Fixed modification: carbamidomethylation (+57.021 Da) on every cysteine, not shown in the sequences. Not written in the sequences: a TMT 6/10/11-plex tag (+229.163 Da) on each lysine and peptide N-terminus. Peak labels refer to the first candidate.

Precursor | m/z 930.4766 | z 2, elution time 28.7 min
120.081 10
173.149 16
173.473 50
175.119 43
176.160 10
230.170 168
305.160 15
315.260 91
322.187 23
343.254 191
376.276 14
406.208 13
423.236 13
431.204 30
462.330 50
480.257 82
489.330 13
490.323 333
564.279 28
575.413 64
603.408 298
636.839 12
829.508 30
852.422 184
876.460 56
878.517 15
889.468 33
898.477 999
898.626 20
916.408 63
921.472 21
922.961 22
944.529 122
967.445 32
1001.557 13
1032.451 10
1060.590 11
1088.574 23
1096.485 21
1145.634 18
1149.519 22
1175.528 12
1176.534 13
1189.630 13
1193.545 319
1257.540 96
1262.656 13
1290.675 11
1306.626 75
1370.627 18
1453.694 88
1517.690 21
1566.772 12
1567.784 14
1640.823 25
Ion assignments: 175.12 -> y(1), 322.19 -> y(2), 423.24 -> y(3), 916.41 -> y(8), 1257.54 -> y(11), 1370.63 -> y(12), 1517.69 -> y(13), 343.25 -> b(1), 490.32 -> b(2), 603.41 -> b(3), 829.51 -> b(5), 944.53 -> b(6), 1001.56 -> b(7), 1088.57 -> b(8), 1189.63 -> b(9), 1290.68 -> b(10), 305.16 -> y(2)-17, 406.21 -> y(3)-17, 852.42 -> y(8)-64, 967.45 -> y(9)-64, 1096.49 -> y(10)-64, 1193.55 -> y(11)-64, 1306.63 -> y(12)-64, 1453.69 -> y(13)-64, 315.26 -> a(1), 462.33 -> a(2), 575.41 -> a(3), 1060.59 -> a(8), 898.48 -> precursor-64^2+, 921.47 -> precursor-18^2+, 120.08 -> imm F, 230.17 -> intact tag
Sequence: LFLPEDGSTTM[Oxidation]TFR
How sure: 0.99
Modifications: oxidation on M11; Molecular formula: C80[13C]4H131N18[15N]O26S; Theoretical neutral mass: 1858.9338 Da; Share of listed intensity explained: 87%; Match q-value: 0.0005; Organism: Chlamydomonas reinhardtii; Observed mass: 1858.939 Da

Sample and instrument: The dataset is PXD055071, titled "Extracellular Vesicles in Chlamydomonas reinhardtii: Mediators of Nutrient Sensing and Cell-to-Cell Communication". Taxonomy: Chlamydomonas reinhardtii. The study examines extracellular vesicles released by the green microalga Chlamydomonas reinhardtii at different growth stages and under nitrogen depletion. EV proteomes were compared across logarithmic growth, nitrogen depletion and plateau (stationary) stage cultures, each in triplicate. Sample details: material: extracellular vesicles from culture medium. The protein sample was treated with trypsin for digestion. Spectra from Orbitrap Fusion, fragmentation method HCD.